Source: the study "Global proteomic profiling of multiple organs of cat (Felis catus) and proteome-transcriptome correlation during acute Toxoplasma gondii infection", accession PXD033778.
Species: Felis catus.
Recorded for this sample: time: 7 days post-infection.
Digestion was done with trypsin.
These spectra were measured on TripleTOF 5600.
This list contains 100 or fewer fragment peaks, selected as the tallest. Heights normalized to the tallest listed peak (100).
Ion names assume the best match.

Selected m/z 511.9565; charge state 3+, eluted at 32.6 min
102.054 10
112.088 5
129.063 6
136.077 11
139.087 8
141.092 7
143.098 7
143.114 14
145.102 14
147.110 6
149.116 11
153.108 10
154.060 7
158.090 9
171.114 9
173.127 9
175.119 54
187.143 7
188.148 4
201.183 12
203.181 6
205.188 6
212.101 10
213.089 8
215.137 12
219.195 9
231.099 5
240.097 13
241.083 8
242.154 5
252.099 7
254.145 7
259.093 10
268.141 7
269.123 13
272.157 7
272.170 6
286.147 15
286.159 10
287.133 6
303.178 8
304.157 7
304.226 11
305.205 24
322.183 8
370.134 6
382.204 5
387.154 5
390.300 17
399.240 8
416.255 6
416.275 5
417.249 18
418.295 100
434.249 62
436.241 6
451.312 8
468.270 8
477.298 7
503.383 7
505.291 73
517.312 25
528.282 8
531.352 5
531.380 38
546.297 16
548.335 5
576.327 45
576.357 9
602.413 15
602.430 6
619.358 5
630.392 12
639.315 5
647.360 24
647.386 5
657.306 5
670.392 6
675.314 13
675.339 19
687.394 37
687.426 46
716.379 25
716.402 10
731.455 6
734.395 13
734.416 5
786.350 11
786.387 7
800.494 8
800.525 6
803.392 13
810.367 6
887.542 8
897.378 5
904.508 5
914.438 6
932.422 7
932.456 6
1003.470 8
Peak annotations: 102.054 = imm(E) | 112.088 = imm(R-NH3) | 158.090 = y1-NH3 | 175.119 = y1 | 286.147 = y2-NH3 | 303.178 = y2 | 399.240 = y3-NH3 | 416.255 = y3 | 434.249 = b1 | 477.298 = a2 | 505.291 = b2 | 517.312 = y4 | 548.335 = a3 | 576.327 = b3 | 630.392 = y5 | 647.360 = b4 | 670.392 = y6-NH3 | 687.426 = y6 | 716.379 = b5-H2O | 734.395 = b5 | 800.494 = y7 | 887.542 = y8 | 904.508 = b7
Interpretation: (itraq8)-EAAASLGLTLQR (confidence 0.99)
Matched intensity: 37%
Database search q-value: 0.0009
Source protein: SUN domain-containing protein (SUN2, A0ABI7YQ98)
Position in protein: 532-543
Taxon: Felis catus
Precursor neutral mass: 1532.848 Da
Order taken from the database: none